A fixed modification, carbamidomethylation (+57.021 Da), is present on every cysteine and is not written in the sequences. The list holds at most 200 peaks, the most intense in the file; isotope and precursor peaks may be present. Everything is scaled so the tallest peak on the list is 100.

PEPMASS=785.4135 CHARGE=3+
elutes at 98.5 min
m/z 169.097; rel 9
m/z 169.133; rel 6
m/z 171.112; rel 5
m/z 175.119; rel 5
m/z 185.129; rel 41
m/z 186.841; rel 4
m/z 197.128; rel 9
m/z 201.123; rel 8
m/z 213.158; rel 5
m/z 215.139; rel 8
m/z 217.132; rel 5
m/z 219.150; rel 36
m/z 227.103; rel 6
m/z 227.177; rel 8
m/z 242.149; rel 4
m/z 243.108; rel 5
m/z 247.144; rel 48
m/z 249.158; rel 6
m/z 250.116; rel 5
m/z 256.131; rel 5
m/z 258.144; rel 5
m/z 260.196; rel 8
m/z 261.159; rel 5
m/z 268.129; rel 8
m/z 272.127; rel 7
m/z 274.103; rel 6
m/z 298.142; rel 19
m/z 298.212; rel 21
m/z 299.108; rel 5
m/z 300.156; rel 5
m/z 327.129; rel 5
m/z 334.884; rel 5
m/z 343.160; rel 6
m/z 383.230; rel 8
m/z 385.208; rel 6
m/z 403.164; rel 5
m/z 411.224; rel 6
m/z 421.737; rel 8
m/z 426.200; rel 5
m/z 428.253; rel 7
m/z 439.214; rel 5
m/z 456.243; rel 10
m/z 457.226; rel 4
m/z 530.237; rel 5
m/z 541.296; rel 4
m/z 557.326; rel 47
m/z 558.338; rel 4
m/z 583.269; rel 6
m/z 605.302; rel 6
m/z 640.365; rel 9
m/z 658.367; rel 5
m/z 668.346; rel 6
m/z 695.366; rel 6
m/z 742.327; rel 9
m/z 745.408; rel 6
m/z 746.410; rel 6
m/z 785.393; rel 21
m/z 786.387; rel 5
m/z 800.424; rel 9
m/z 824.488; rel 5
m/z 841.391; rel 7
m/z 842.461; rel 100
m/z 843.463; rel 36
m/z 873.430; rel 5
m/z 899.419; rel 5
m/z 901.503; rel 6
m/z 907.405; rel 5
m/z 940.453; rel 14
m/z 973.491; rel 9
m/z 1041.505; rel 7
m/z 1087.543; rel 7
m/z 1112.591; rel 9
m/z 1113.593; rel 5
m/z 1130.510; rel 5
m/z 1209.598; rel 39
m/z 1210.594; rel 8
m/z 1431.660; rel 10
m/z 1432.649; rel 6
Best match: ALIAN[Deamidated]GVIAVSEGANMPSTPEAIK
Confidence: 0.95
Alternative assignments: nothing close
PTMs: deamidation on N5
Calculated monoisotopic mass: 2353.2199 Da
Mass error: -0.5 ppm
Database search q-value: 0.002
Peaks accounted for: 185.13 (b2); 243.11 (int(GAN)); 258.14 (int(AVS)); 260.20 (y2); 272.13 (int(N[Deamidated]GV)); 274.10 (int(SEG)); 298.14 (int(PEA)); 298.21 (b3); 300.16 (int(IAN[Deamidated])); 343.16 (int(AN[Deamidated]GV)); 385.21 (int(N[Deamidated]GVI)); 411.22 (int(PEAI)); 421.74 (y8(2+)); 541.30 (b6); 557.33 (y5); 558.34 (y5 13C); 583.27 (int(PSTPEA)); 640.37 (b7); 658.37 (y6); 745.41 (y7); 746.41 (y7 13C); 824.49 (b9); 842.46 (y8); 843.46 (y8 13C); 973.49 (y9); 1087.54 (y10); 1431.66 (y14); 1432.65 (y14 13C)

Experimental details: Conditions of this sample: organism: human gut metagenome; material: feces. Protease used: trypsin. Source instrument: Q Exactive HF.